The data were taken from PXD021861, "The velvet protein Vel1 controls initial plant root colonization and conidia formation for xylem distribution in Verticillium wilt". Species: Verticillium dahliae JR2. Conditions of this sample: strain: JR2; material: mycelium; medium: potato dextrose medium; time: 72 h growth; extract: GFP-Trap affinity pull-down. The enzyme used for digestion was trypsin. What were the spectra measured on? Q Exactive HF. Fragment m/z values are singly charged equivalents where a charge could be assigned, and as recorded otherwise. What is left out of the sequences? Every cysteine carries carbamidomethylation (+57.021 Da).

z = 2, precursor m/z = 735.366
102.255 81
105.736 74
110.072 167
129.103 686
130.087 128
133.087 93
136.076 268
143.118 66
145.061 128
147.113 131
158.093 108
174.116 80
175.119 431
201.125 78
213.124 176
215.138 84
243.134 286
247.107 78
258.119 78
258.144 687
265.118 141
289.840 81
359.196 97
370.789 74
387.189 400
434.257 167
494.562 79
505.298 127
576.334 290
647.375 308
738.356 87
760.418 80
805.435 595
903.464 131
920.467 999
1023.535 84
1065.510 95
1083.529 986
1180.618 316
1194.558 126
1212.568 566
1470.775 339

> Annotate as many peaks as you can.
y1 +K 147.113, y4 +STV 434.257, y5 +A 505.298, y6 +A 576.334, y7 +A 647.375, y9 +AS 805.435, y10 +D 920.467, y11 +Y 1083.529, y12 +E 1212.568, b2 +SG 145.061, b3 +L 258.144, b4 +E 387.189, y1-H2O 129.103, y1-NH3 130.087, y8-NH3^2 359.196, y11-H2O 1065.510, y12-H2O 1194.558, int TV 201.125, int LE-CO 215.138, int LE 243.134, imm(Y) 136.076

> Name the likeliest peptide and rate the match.
SGLEYDASAAASTVK
Estimated probability: 0.90
Could also be: -

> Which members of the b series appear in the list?
b2, b3 and b4.

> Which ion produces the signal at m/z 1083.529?
m/z 1083.529 is identified as y11, representing the last 11 residues (YDASAAASTVK), charge 1+.